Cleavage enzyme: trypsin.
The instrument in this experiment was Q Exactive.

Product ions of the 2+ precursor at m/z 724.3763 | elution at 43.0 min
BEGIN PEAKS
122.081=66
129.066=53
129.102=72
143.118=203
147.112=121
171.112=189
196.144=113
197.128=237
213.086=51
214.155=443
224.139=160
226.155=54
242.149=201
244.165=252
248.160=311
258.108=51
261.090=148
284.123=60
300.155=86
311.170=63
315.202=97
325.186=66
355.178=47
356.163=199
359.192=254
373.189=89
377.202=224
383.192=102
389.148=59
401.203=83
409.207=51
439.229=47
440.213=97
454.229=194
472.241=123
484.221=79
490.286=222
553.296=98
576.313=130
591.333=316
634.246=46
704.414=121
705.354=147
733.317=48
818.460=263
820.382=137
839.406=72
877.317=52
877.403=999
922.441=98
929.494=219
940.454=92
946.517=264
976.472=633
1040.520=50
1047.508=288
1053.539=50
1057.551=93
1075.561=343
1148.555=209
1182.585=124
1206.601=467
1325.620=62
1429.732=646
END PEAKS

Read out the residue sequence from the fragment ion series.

Precursor m/z 724.3763 at 2+ works out to 1446.738 Da neutral mass.

y series read C-terminus first; origin at water plus a proton (19.018):
y1 147.112: +128.094 = K
y2 248.160: +101.048 = T
y3 377.202: +129.042 = E
y4 490.286: +113.084 = L/I
y5 591.333: +101.047 = T
y6 704.414: +113.081 = L/I
y7 818.460: +114.046 = N
y8 946.517: +128.057 = Q
y9 1075.561: +129.044 = E
y10 1206.601: +131.040 = M
Beyond the last y ion, up to the whole peptide (MH+): 241.14 = a gap, perhaps L/I + Q

From the N-terminus, the b series, with one proton (1.007) as its origin:
b2 242.149: +241.142 = a gap, perhaps L/I + Q
b3 373.189: +131.040 = M

Combined: [241.142]MEQNLTLETK. These steps give only the mass of each gap. Mass does not tell L from I, so L stands for either.

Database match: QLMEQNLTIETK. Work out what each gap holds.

241.142: QL, 241.143 by calculation
Its calculated mass is 1446.739 Da, and the precursor gives 1446.738.

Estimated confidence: 99%
Peak annotations: 1206.601 y(10) | 214.155 a(2) | 1075.561 y(9) | 591.333 y(5) | 248.160 y(2) | 946.517 y(8) | 818.460 y(7) | 359.192 y(3)-H2O | 377.202 y(3) | 490.286 y(4) | 929.494 y(8)-NH3 | 242.149 b(2) | 356.163 b(3)-NH3 | 224.139 b(2)-H2O | 261.090 internal ME | 1182.585 b(10)-H2O | 147.112 y(1) | 704.414 y(6) | 1057.551 y(9)-H2O | 940.454 b(8)-H2O | 373.189 b(3) | 484.221 b(4)-H2O | 839.406 b(7)-H2O | 129.102 y(1)-H2O | 389.148 internal MEQ | 258.108 internal EQ | 1053.539 b(9)-H2O | 355.178 b(3)-H2O
Looks chimeric with: GLETAVGDEGGFAPK, charge 2, m/z 724.36; its peaks: 171.112 b(2) | 244.165 y(2) | 300.155 b(3) | 315.202 y(3) | 401.203 b(4) | 472.241 b(5) | 576.313 y(6) | 705.354 y(7) | 820.382 y(8) | 877.403 y(9) | 976.472 y(10) | 1047.508 y(11) | 1148.555 y(12)